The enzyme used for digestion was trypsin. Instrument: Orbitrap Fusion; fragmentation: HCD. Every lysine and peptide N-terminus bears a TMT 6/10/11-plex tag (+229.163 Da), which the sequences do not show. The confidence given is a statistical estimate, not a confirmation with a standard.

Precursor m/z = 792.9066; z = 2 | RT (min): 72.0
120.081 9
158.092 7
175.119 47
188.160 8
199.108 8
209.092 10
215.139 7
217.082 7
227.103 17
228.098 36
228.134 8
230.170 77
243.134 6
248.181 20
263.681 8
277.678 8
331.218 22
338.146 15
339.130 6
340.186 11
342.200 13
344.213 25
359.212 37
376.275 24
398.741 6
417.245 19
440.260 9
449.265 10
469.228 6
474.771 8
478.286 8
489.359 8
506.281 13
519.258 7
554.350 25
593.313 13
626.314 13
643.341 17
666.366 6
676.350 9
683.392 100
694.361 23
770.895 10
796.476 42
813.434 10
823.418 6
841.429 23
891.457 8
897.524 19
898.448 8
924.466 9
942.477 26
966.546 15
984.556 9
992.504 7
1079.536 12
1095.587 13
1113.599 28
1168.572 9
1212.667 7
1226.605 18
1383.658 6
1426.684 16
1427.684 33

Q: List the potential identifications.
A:
1. EFSTFTPELER | 99%

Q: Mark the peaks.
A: 230.170 intact tag, 175.119 y1, 359.212 b1, 942.477 b6, 694.361 b4, 841.429 b5, 331.218 a1, 417.245 y3, 1226.605 y10, 643.341 y5, 506.281 b2, 593.313 b3, 626.314 y5-NH3, 1079.536 y9, 340.186 internal PEL, 813.434 a5, 1168.572 b8, 924.466 b6-H2O, 676.350 b4-H2O, 120.081 immonium F, 478.286 a2, 891.457 y7, 992.504 y8, 158.092 y1-NH3, 666.366 a4, 469.228 internal PELE, 823.418 b5-H2O

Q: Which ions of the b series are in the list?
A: b1, b2, b3, b4, b5, b6 and b8.

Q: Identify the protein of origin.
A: Protein amnionless (Amnionless, Q9VPN2), residues 124 to 134.

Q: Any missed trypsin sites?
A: Missed sites: 0.